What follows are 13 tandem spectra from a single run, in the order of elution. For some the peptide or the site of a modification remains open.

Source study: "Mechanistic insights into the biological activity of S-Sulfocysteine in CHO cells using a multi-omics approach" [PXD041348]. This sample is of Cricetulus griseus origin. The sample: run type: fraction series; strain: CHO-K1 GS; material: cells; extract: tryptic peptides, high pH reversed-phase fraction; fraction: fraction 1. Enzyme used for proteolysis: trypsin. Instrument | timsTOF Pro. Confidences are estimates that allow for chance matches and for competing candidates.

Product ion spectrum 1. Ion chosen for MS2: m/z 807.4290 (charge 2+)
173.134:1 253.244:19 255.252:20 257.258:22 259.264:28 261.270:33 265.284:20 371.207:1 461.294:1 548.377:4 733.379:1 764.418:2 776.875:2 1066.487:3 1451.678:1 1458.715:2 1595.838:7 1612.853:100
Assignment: [+304.2071]-GEGAGSSSEPK[+304.2071] - uncertain
Ion assignments:
173.134 1 none
253.244 19 none
255.252 20 none
257.258 22 none
259.264 28 none
261.270 33 none
265.284 20 none
371.207 1 none
461.294 1 none
548.377 4 y2
733.379 1 none
764.418 2 none
776.875 2 none
1066.487 3 b9
1451.678 1 none
1458.715 2 none
1595.838 7 none
1612.853 100 none

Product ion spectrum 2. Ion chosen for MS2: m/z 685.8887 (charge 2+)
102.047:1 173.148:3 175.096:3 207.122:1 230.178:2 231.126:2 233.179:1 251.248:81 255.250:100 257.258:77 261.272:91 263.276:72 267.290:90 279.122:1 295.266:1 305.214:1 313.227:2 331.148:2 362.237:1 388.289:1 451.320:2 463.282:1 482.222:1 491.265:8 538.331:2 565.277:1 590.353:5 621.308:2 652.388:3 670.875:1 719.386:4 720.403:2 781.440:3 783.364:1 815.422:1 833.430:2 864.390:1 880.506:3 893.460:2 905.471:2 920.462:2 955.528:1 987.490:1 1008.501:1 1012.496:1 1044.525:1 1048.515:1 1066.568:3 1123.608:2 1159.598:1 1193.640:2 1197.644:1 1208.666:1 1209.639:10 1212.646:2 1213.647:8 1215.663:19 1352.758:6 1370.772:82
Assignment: [+304.2071]-GEVENSK[+304.2071] - probable
Matched intensity: 15%
Ion assignments:
102.047 1 none
173.148 3 none
175.096 3 none
207.122 1 none
230.178 2 none
231.126 2 none
233.179 1 none
251.248 81 none
255.250 100 none
257.258 77 none
261.272 91 none
263.276 72 none
267.290 90 none
279.122 1 none
295.266 1 none
305.214 1 tag ion
313.227 2 none
331.148 2 none
362.237 1 b1
388.289 1 none
451.320 2 y1
463.282 1 a2
482.222 1 none
491.265 8 none
538.331 2 none
565.277 1 none
590.353 5 b3
621.308 2 none
652.388 3 y3
670.875 1 none
719.386 4 b4
720.403 2 none
781.440 3 y4
783.364 1 none
815.422 1 b5-H2O
833.430 2 b5
864.390 1 none
880.506 3 y5
893.460 2 none
905.471 2 none
920.462 2 b6
955.528 1 none
987.490 1 none
1008.501 1 none
1012.496 1 none
1044.525 1 none
1048.515 1 none
1066.568 3 none
1123.608 2 none
1159.598 1 none
1193.640 2 none
1197.644 1 none
1208.666 1 none
1209.639 10 none
1212.646 2 none
1213.647 8 none
1215.663 19 none
1352.758 6 none
1370.772 82 precursor

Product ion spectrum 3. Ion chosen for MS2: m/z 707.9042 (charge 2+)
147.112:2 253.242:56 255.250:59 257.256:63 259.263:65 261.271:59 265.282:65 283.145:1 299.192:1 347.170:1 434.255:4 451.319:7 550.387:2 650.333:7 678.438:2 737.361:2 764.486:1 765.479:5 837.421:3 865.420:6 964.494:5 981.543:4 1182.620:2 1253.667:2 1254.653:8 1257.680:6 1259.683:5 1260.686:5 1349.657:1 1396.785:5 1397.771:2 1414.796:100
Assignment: [+304.2071]-ETDSQVK[+304.2071] - probable
Matched intensity: 26%
Ion assignments:
147.112 2 none
253.242 56 none
255.250 59 none
257.256 63 none
259.263 65 none
261.271 59 none
265.282 65 none
283.145 1 none
299.192 1 none
347.170 1 none
434.255 4 b1
451.319 7 y1
550.387 2 y2
650.333 7 b3
678.438 2 y3
737.361 2 b4
764.486 1 none
765.479 5 y4
837.421 3 a5
865.420 6 b5
964.494 5 b6
981.543 4 y6
1182.620 2 none
1253.667 2 none
1254.653 8 none
1257.680 6 none
1259.683 5 none
1260.686 5 none
1349.657 1 none
1396.785 5 none
1397.771 2 none
1414.796 100 precursor

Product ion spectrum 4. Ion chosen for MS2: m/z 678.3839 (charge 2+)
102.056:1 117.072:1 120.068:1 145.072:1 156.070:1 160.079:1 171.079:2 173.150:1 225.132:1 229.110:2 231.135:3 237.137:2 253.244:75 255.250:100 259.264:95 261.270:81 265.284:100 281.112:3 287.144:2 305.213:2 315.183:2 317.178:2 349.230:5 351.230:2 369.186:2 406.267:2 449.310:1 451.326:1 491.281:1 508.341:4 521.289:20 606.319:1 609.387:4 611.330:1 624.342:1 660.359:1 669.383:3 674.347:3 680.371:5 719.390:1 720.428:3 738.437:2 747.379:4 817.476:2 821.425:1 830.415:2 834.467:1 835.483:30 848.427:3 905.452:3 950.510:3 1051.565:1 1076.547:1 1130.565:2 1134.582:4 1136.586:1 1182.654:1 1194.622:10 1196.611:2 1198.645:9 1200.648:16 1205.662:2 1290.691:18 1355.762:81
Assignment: [+304.2071]-TDPETGK[+304.2071] - probable
Matched intensity: 23%
Ion assignments:
102.056 1 imm E
117.072 1 none
120.068 1 none
145.072 1 none
156.070 1 none
160.079 1 none
171.079 2 none
173.150 1 none
225.132 1 none
229.110 2 none
231.135 3 none
237.137 2 none
253.244 75 none
255.250 100 none
259.264 95 none
261.270 81 none
265.284 100 none
281.112 3 none
287.144 2 none
305.213 2 tag ion
315.183 2 none
317.178 2 none
349.230 5 none
351.230 2 none
369.186 2 none
406.267 2 b1
449.310 1 none
451.326 1 y1
491.281 1 none
508.341 4 y2
521.289 20 b2
606.319 1 none
609.387 4 y3
611.330 1 none
624.342 1 none
660.359 1 none
669.383 3 precursor-H2O++
674.347 3 none
680.371 5 none
719.390 1 a4
720.428 3 y4-H2O
738.437 2 y4
747.379 4 b4
817.476 2 y5-H2O
821.425 1 none
830.415 2 b5-H2O
834.467 1 none
835.483 30 y5
848.427 3 b5
905.452 3 b6
950.510 3 y6
1051.565 1 none
1076.547 1 none
1130.565 2 none
1134.582 4 none
1136.586 1 none
1182.654 1 none
1194.622 10 none
1196.611 2 none
1198.645 9 none
1200.648 16 none
1205.662 2 none
1290.691 18 none
1355.762 81 precursor

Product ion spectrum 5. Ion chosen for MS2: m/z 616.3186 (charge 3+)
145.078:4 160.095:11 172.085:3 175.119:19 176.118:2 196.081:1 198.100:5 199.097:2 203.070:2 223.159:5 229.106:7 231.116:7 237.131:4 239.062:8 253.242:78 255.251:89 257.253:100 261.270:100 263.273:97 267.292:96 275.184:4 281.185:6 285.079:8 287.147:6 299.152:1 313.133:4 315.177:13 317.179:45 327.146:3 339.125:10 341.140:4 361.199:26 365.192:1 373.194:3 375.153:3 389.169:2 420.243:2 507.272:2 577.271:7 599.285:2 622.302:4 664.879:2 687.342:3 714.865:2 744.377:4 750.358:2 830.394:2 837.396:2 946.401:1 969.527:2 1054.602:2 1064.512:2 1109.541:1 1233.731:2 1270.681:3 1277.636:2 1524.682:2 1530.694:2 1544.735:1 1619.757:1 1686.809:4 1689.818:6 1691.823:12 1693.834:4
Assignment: [+304.2071]-DSDK[+304.2071]TDTDWR - probable
Matched intensity: 8%
Ion assignments:
145.078 4 none
160.095 11 none
172.085 3 none
175.119 19 y1
176.118 2 none
196.081 1 none
198.100 5 none
199.097 2 none
203.070 2 none
223.159 5 none
229.106 7 none
231.116 7 none
237.131 4 none
239.062 8 none
253.242 78 none
255.251 89 none
257.253 100 none
261.270 100 none
263.273 97 none
267.292 96 none
275.184 4 none
281.185 6 none
285.079 8 none
287.147 6 none
299.152 1 none
313.133 4 none
315.177 13 none
317.179 45 none
327.146 3 none
339.125 10 none
341.140 4 none
361.199 26 y2
365.192 1 none
373.194 3 none
375.153 3 none
389.169 2 none
420.243 2 b1
507.272 2 b2
577.271 7 y4
599.285 2 none
622.302 4 b3
664.879 2 none
687.342 3 none
714.865 2 none
744.377 4 none
750.358 2 none
830.394 2 none
837.396 2 none
946.401 1 none
969.527 2 none
1054.602 2 b4
1064.512 2 none
1109.541 1 none
1233.731 2 none
1270.681 3 b6
1277.636 2 none
1524.682 2 none
1530.694 2 none
1544.735 1 none
1619.757 1 none
1686.809 4 none
1689.818 6 none
1691.823 12 none
1693.834 4 none

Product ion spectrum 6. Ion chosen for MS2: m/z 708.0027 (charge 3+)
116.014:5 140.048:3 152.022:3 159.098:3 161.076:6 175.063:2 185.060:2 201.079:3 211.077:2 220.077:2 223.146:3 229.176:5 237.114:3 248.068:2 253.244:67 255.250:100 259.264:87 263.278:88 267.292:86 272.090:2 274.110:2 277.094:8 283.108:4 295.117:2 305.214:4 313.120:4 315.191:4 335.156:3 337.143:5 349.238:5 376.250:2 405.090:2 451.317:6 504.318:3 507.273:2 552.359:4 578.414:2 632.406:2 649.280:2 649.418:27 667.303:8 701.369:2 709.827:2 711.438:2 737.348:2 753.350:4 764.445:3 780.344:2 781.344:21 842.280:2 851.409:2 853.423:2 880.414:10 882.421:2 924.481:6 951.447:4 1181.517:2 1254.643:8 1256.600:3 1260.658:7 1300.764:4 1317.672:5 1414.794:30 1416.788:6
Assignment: [+304.2071]-SDC[+57.0215]NVAC[+57.0215]SC[+57.0215]DPTK[+304.2071] - probable
Matched intensity: 14%
Ion assignments:
116.014 5 none
140.048 3 none
152.022 3 none
159.098 3 none
161.076 6 none
175.063 2 none
185.060 2 none
201.079 3 none
211.077 2 none
220.077 2 none
223.146 3 none
229.176 5 none
237.114 3 none
248.068 2 none
253.244 67 none
255.250 100 none
259.264 87 none
263.278 88 none
267.292 86 none
272.090 2 none
274.110 2 none
277.094 8 none
283.108 4 none
295.117 2 none
305.214 4 tag ion
313.120 4 none
315.191 4 none
335.156 3 none
337.143 5 none
349.238 5 none
376.250 2 none
405.090 2 none
451.317 6 y1
504.318 3 none
507.273 2 b2
552.359 4 y2
578.414 2 none
632.406 2 none
649.280 2 none
649.418 27 y3
667.303 8 b3
701.369 2 none
709.827 2 none
711.438 2 none
737.348 2 none
753.350 4 a4
764.445 3 y4
780.344 2 none
781.344 21 b4
842.280 2 none
851.409 2 none
853.423 2 none
880.414 10 b5
882.421 2 none
924.481 6 y5
951.447 4 b6
1181.517 2 none
1254.643 8 none
1256.600 3 none
1260.658 7 none
1300.764 4 none
1317.672 5 none
1414.794 30 none
1416.788 6 none

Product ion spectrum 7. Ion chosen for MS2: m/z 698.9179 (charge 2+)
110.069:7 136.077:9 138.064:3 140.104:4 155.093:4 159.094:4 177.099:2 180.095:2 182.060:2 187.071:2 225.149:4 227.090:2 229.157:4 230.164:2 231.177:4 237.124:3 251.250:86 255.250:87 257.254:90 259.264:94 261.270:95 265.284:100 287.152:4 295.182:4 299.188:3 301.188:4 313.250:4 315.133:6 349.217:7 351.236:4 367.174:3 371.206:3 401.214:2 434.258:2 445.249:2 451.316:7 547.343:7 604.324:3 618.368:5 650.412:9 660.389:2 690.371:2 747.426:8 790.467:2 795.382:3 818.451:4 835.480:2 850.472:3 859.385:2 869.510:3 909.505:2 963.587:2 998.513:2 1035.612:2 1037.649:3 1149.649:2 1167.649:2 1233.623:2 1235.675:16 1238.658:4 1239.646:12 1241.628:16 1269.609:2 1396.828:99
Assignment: [+304.2071]-ELAEAQK[+304.2071] - probable
Matched intensity: 16%
Ion assignments:
110.069 7 none
136.077 9 none
138.064 3 none
140.104 4 none
155.093 4 none
159.094 4 none
177.099 2 none
180.095 2 none
182.060 2 none
187.071 2 none
225.149 4 none
227.090 2 none
229.157 4 none
230.164 2 none
231.177 4 none
237.124 3 none
251.250 86 none
255.250 87 none
257.254 90 none
259.264 94 none
261.270 95 none
265.284 100 none
287.152 4 none
295.182 4 none
299.188 3 none
301.188 4 none
313.250 4 none
315.133 6 none
349.217 7 none
351.236 4 none
367.174 3 none
371.206 3 none
401.214 2 none
434.258 2 b1
445.249 2 none
451.316 7 y1
547.343 7 b2
604.324 3 none
618.368 5 b3
650.412 9 y3
660.389 2 none
690.371 2 none
747.426 8 b4
790.467 2 a5
795.382 3 none
818.451 4 b5
835.480 2 none
850.472 3 none
859.385 2 none
869.510 3 none
909.505 2 none
963.587 2 y6
998.513 2 none
1035.612 2 none
1037.649 3 none
1149.649 2 none
1167.649 2 none
1233.623 2 none
1235.675 16 none
1238.658 4 none
1239.646 12 none
1241.628 16 none
1269.609 2 none
1396.828 99 precursor

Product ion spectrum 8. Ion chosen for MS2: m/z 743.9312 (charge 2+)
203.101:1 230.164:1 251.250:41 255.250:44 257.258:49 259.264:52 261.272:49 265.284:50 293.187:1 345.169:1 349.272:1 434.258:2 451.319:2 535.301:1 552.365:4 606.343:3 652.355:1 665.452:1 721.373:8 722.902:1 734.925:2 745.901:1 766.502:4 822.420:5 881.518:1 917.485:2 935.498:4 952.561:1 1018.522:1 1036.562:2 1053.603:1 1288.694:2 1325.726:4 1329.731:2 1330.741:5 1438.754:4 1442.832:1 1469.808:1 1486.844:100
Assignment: [+304.2071]-ETADTITK[+304.2071] - probable
Matched intensity: 10%
Ion assignments:
203.101 1 none
230.164 1 none
251.250 41 none
255.250 44 none
257.258 49 none
259.264 52 none
261.272 49 none
265.284 50 none
293.187 1 none
345.169 1 none
349.272 1 none
434.258 2 b1
451.319 2 y1
535.301 1 b2
552.365 4 y2
606.343 3 b3
652.355 1 none
665.452 1 y3
721.373 8 b4
722.902 1 none
734.925 2 precursor-H2O++
745.901 1 none
766.502 4 y4
822.420 5 b5
881.518 1 y5
917.485 2 b6-H2O
935.498 4 b6
952.561 1 y6
1018.522 1 b7-H2O
1036.562 2 b7
1053.603 1 y7
1288.694 2 none
1325.726 4 none
1329.731 2 none
1330.741 5 none
1438.754 4 none
1442.832 1 none
1469.808 1 none
1486.844 100 none

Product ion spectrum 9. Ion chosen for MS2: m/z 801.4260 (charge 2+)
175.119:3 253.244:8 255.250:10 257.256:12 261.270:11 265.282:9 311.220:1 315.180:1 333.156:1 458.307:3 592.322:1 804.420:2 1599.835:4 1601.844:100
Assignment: [+304.2071]-EASPNPEDGIIR - probable
Matched intensity: 64%
Ion assignments:
175.119 3 y1
253.244 8 none
255.250 10 none
257.256 12 none
261.270 11 none
265.282 9 none
311.220 1 none
315.180 1 none
333.156 1 none
458.307 3 y4
592.322 1 b3
804.420 2 none
1599.835 4 none
1601.844 100 precursor

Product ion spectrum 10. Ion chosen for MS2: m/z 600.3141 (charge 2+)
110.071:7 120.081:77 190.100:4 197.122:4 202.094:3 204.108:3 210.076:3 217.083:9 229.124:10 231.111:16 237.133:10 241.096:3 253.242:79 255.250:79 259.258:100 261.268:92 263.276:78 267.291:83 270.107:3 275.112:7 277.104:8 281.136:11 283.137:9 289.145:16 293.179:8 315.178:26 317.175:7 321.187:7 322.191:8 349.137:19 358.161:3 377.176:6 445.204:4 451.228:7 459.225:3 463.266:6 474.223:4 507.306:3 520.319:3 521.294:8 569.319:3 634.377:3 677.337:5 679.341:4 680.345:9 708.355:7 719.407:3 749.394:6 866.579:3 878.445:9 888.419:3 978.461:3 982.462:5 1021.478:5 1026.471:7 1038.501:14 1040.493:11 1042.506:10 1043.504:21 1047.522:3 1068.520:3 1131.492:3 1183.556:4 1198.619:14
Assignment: [+304.2071]-SELDEFR - probable
Matched intensity: 12%
Ion assignments:
110.071 7 none
120.081 77 imm F
190.100 4 none
197.122 4 none
202.094 3 none
204.108 3 none
210.076 3 none
217.083 9 none
229.124 10 none
231.111 16 none
237.133 10 none
241.096 3 none
253.242 79 none
255.250 79 none
259.258 100 none
261.268 92 none
263.276 78 none
267.291 83 none
270.107 3 none
275.112 7 none
277.104 8 none
281.136 11 none
283.137 9 none
289.145 16 none
293.179 8 none
315.178 26 none
317.175 7 none
321.187 7 none
322.191 8 y2
349.137 19 none
358.161 3 none
377.176 6 none
445.204 4 none
451.228 7 y3
459.225 3 none
463.266 6 none
474.223 4 none
507.306 3 none
520.319 3 none
521.294 8 b2
569.319 3 none
634.377 3 b3
677.337 5 none
679.341 4 y5
680.345 9 none
708.355 7 none
719.407 3 none
749.394 6 b4
866.579 3 none
878.445 9 b5
888.419 3 none
978.461 3 none
982.462 5 none
1021.478 5 none
1026.471 7 none
1038.501 14 none
1040.493 11 none
1042.506 10 none
1043.504 21 none
1047.522 3 none
1068.520 3 none
1131.492 3 none
1183.556 4 none
1198.619 14 none

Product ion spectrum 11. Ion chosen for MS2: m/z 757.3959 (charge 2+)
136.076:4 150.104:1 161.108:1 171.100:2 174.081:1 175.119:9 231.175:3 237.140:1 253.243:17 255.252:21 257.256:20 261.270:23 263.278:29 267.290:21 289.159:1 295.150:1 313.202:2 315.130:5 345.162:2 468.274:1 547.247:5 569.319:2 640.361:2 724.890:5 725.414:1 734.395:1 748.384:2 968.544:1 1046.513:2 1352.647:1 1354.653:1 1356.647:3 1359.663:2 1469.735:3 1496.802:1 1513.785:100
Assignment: [+304.2071]-YTALVDNEER - probable
Matched intensity: 43%
Ion assignments:
136.076 4 imm Y
150.104 1 none
161.108 1 none
171.100 2 none
174.081 1 none
175.119 9 y1
231.175 3 none
237.140 1 none
253.243 17 none
255.252 21 none
257.256 20 none
261.270 23 none
263.278 29 none
267.290 21 none
289.159 1 none
295.150 1 none
313.202 2 none
315.130 5 none
345.162 2 none
468.274 1 b1
547.247 5 y4
569.319 2 b2
640.361 2 b3
724.890 5 none
725.414 1 none
734.395 1 none
748.384 2 precursor-H2O++
968.544 1 none
1046.513 2 y9
1352.647 1 none
1354.653 1 none
1356.647 3 none
1359.663 2 none
1469.735 3 none
1496.802 1 none
1513.785 100 precursor

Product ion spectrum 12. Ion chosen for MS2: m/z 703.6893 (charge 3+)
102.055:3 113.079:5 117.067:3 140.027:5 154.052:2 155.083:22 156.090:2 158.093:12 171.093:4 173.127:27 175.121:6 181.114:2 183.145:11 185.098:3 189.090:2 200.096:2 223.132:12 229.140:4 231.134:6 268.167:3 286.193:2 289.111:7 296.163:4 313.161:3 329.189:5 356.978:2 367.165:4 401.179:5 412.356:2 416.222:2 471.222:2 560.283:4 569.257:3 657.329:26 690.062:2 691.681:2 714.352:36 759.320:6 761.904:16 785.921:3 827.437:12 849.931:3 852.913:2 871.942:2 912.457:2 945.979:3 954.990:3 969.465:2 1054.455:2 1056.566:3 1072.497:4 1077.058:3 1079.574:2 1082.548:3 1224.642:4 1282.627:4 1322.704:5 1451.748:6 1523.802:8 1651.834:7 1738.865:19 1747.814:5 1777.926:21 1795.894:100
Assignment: [+42.0106]-ASLGSEAEREPLLGPGSPGSR - secure
Matched intensity: 60%
Ion assignments:
102.055 3 imm E
113.079 5 none
117.067 3 none
140.027 5 none
154.052 2 none
155.083 22 int GP
156.090 2 none
158.093 12 y1-NH3
171.093 4 none
173.127 27 none
175.121 6 y1
181.114 2 none
183.145 11 none
185.098 3 none
189.090 2 none
200.096 2 none
223.132 12 none
229.140 4 none
231.134 6 none
268.167 3 int LGP
286.193 2 none
289.111 7 none
296.163 4 b3-H2O
313.161 3 none
329.189 5 none
356.978 2 none
367.165 4 none
401.179 5 none
412.356 2 none
416.222 2 y4
471.222 2 none
560.283 4 y6
569.257 3 b6-H2O
657.329 26 y7
690.062 2 none
691.681 2 none
714.352 36 y8
759.320 6 none
761.904 16 y15++
785.921 3 none
827.437 12 y9
849.931 3 none
852.913 2 none
871.942 2 none
912.457 2 none
945.979 3 y19-H2O++
954.990 3 y19++
969.465 2 none
1054.455 2 none
1056.566 3 none
1072.497 4 b10
1077.058 3 none
1079.574 2 none
1082.548 3 none
1224.642 4 none
1282.627 4 b12
1322.704 5 y13
1451.748 6 y14
1523.802 8 none
1651.834 7 y16
1738.865 19 y17
1747.814 5 none
1777.926 21 none
1795.894 100 y18

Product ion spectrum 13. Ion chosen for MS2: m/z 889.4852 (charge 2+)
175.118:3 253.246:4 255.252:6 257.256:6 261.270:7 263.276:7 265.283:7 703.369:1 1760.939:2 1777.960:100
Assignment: [+304.2071]-NLLLSDDQLEASR - uncertain
Ion assignments:
175.118 3 y1
253.246 4 none
255.252 6 none
257.256 6 none
261.270 7 none
263.276 7 none
265.283 7 none
703.369 1 y6
1760.939 2 none
1777.960 100 precursor